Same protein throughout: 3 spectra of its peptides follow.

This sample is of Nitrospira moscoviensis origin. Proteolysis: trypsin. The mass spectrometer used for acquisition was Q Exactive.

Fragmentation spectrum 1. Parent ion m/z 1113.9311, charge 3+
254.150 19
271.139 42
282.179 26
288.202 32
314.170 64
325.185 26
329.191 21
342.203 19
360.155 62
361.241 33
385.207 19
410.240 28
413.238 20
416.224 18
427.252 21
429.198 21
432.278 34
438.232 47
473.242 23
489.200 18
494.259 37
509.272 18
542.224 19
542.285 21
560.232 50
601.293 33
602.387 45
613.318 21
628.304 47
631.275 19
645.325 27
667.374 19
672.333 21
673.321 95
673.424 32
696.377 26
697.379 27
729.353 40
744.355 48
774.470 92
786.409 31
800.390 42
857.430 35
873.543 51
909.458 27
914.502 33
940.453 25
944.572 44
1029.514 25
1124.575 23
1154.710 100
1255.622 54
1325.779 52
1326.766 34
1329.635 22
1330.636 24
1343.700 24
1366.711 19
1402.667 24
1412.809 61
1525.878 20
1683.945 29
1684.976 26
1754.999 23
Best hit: AEIMDLIAPSGPVYQAGTLSGNPLAVTAGLATLK
Match confidence: secure
Assignments: 361.241 (y3+); 432.278 (y4+); 602.387 (y6+); 673.424 (y7+); 774.470 (y8+); 873.543 (y9+); 944.572 (y10+); 1154.710 (y12+); 1325.779 (y14+); 1412.809 (y15+); 1525.878 (y16+); 1683.945 (y18+); 1754.999 (y19+); 314.170 (b3+); 560.232 (b5+); 673.321 (b6+); 786.409 (b7+); 857.430 (b8+); 542.224 (b5-H2O+); 645.325 (a6+); 254.150 (internal GPV); 282.179 (internal IAP); 325.185 (internal NPL); 342.203 (internal DLI); 360.155 (internal IMD); 413.238 (internal DLIA); 438.232 (internal PSGPV); 473.242 (internal IMDL); 489.200 (internal EIMD); 601.293 (internal PSGPVY)

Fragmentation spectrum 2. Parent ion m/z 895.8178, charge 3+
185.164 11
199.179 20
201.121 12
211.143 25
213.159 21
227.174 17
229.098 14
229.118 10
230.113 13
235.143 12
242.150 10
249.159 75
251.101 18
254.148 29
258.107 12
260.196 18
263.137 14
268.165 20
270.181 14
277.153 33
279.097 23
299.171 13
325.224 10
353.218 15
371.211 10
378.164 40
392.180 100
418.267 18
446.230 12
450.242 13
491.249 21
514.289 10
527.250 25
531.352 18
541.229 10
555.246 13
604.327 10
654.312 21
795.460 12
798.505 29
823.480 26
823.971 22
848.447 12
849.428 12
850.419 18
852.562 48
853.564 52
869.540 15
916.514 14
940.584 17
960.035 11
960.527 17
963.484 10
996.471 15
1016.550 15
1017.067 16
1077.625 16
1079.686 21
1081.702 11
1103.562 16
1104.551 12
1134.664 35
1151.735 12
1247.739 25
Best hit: YLDYVLSWGPMILGHAAPAVISAIK
Match confidence: secure
Assignments: 260.196 (y2+); 418.267 (y4+); 531.352 (y5+); 798.505 (y8+); 869.540 (y9+); 940.584 (y10+); 1077.625 (y11+); 1134.664 (y12+); 1247.739 (y13+); 823.480 (y17++); 916.514 (y18++); 960.035 (y19++); 277.153 (b2+); 392.180 (b3+); 555.246 (b4+); 654.312 (b5+); 201.121 (y4-NH3++); 249.159 (a2+); 527.250 (a4+); 268.165 (internal PAV); 378.164 (internal DYV); 491.249 (internal LDYV)

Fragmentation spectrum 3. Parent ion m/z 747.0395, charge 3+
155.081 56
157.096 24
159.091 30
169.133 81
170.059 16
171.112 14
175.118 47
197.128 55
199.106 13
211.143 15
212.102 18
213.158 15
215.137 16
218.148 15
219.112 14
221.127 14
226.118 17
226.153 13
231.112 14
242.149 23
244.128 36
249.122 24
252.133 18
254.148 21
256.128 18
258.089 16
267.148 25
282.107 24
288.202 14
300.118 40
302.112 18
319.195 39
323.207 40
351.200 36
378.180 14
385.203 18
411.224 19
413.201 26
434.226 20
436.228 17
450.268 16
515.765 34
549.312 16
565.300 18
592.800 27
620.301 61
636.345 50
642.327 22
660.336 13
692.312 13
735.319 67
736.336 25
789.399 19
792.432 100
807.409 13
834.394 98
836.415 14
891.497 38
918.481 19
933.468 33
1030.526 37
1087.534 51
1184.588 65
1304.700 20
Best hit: VGSMLTAFFTPGPVVDWDTAK
Match confidence: secure
Assignments: 218.148 (y2+); 319.195 (y3+); 434.226 (y4+); 620.301 (y5+); 735.319 (y6+); 834.394 (y7+); 933.468 (y8+); 1030.526 (y9+); 515.765 (y9++); 1087.534 (y10+); 1184.588 (y11+); 592.800 (y11++); 157.096 (b2+); 244.128 (b3+); 660.336 (b7+); 807.409 (b8+); 226.118 (b3-H2O+); 642.327 (b7-H2O+); 789.399 (b8-H2O+); 252.133 (internal PGP); 254.148 (internal GPV); 256.128 (internal TPG); 351.200 (internal PGPV); 411.224 (internal PVVD); 450.268 (internal PGPVV); 159.091 (imm. W)

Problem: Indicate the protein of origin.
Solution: Glutamate-1-semialdehyde 2,1-aminomutase (hemL, A0A0K2GJ57).

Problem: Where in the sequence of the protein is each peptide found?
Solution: YLDYVLSWGPMILGHAAPAVISAIK (54-78), AEIMDLIAPSGPVYQAGTLSGNPLAVTAGLATLK (282-315), VGSMLTAFFTPGPVVDWDTAK (353-373).

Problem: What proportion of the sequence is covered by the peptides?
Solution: 80 of the 427 residues, or 19%.